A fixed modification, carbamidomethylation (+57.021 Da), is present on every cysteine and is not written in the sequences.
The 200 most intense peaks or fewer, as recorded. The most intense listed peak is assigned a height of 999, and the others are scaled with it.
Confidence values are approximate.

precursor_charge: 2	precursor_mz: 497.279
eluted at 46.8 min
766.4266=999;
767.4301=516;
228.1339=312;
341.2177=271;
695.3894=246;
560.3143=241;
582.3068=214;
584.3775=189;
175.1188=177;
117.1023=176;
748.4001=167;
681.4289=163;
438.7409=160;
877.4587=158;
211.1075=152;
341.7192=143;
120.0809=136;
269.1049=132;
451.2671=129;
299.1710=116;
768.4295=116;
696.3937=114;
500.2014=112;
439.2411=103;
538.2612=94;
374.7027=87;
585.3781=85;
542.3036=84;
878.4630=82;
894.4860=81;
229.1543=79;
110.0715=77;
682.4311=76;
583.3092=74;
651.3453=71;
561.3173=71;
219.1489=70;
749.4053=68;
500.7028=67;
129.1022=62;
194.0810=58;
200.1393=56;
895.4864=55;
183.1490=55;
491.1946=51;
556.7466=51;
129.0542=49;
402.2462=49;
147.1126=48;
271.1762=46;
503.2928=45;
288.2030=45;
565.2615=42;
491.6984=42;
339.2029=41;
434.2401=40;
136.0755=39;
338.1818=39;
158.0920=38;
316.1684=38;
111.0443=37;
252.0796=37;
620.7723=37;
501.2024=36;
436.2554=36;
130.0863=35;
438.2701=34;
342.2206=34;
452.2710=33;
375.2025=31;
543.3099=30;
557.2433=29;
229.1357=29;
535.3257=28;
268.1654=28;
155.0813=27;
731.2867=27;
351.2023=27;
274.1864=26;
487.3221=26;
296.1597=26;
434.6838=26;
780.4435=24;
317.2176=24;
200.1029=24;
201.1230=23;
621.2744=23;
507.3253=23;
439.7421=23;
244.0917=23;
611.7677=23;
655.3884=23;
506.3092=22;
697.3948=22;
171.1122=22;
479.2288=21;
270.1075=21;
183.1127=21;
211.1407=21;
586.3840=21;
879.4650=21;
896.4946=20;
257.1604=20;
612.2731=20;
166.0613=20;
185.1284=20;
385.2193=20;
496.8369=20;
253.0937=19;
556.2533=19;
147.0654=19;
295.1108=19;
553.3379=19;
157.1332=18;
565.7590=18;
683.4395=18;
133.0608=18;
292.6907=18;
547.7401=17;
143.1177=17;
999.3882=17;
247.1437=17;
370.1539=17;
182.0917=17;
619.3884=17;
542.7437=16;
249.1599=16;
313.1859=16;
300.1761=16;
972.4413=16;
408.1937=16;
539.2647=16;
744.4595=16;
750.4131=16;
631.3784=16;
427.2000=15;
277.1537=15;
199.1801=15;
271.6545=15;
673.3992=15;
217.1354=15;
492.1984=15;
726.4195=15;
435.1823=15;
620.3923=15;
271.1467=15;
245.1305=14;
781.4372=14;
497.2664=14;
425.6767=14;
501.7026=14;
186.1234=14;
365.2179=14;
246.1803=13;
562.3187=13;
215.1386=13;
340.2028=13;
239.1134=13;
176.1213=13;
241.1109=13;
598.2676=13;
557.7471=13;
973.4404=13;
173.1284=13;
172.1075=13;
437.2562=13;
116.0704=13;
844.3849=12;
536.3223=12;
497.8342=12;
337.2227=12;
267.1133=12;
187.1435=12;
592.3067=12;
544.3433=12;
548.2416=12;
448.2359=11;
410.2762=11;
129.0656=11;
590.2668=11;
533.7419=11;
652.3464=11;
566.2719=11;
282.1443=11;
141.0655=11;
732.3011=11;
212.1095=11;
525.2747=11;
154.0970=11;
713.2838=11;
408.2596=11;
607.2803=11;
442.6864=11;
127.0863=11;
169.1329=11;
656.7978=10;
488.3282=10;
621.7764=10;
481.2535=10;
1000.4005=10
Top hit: VQALMYLR 99%
PTMs: none
Chemical formula: C45H76N12O11S
Calculated mass: 992.5477 Da
From protein: Polyamine deacetylase HDAC10 (HDAC10, Q969S8)
Species: Homo sapiens
Stretches of unproven order: none
Peak annotations: 766.4266 is y6; 767.4301 is y6 M+1; 228.1339 is b2; 695.3894 is y5; 582.3068 is y4; 175.1188 is y1; 877.4587 is y7-NH3; 211.1075 is b2-NH3; 451.2671 is y3; 299.1710 is b3; 768.4295 is y6 M+2; 696.3937 is y5 M+1; 878.4630 is y7-NH3 M+1; 894.4860 is y7; 583.3092 is y4 M+1; 200.1393 is a2; 895.4864 is y7 M+1; 271.1762 is a3; 288.2030 is y2; 434.2401 is y3-NH3; 136.0755 is imm(Y); 158.0920 is y1-NH3; 316.1684 is ALM internal; 452.2710 is y3 M+1; 229.1357 is b2 M+1; 200.1029 is QA internal; 697.3948 is y5 M+2; 479.2288 is ALMY internal; 879.4650 is y7-NH3 M+2; 896.4946 is y7 M+2; 185.1284 is AL internal; 295.1108 is MY internal; 157.1332 is AL-CO internal; 249.1599 is YL-CO internal; 313.1859 is QAL internal; 300.1761 is b3 M+1; 408.1937 is LMY internal; 277.1537 is YL internal; 217.1354 is LM-CO internal; 245.1305 is LM internal; 176.1213 is y1 M+1; 172.1075 is QA-CO internal; 282.1443 is b3-NH3; 212.1095 is b2-NH3 M+1

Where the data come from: Sample from Homo sapiens. Spectra were acquired by HCD fragmentation.